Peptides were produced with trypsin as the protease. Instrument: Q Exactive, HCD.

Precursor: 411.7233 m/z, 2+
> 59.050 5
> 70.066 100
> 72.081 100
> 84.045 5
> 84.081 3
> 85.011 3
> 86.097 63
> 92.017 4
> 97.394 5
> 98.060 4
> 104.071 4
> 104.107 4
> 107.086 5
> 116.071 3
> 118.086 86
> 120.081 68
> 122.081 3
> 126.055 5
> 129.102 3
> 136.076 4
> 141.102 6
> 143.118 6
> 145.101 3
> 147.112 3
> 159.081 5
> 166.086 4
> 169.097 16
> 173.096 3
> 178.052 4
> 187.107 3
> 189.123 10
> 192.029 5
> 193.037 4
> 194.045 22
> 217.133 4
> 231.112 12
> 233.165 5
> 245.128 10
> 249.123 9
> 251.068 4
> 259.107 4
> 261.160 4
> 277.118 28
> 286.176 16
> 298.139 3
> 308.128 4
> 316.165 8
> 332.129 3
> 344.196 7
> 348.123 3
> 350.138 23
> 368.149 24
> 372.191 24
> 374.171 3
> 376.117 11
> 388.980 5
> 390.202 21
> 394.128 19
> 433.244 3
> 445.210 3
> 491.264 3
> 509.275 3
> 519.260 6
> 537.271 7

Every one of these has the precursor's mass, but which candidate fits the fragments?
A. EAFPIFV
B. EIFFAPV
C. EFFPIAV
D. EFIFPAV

D

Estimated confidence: 0.95
Ions assigned: 118.086 -> y(1); 189.123 -> y(2); 286.176 -> y(3); 433.244 -> y(4); 277.118 -> b(2); 390.202 -> b(3); 537.271 -> b(4); 259.107 -> b(2)-H2O; 372.191 -> b(3)-H2O; 519.260 -> b(4)-H2O; 249.123 -> a(2); 509.275 -> a(4); 141.102 -> int. PA-CO; 169.097 -> int. PA; 217.133 -> int. FP-CO; 233.165 -> int. FI-CO; 245.128 -> int. FP; 261.160 -> int. FI; 316.165 -> int. FPA; 70.066 -> P immonium; 72.081 -> V immonium; 84.045 -> E-H2O immonium; 86.097 -> L/I immonium; 120.081 -> F immonium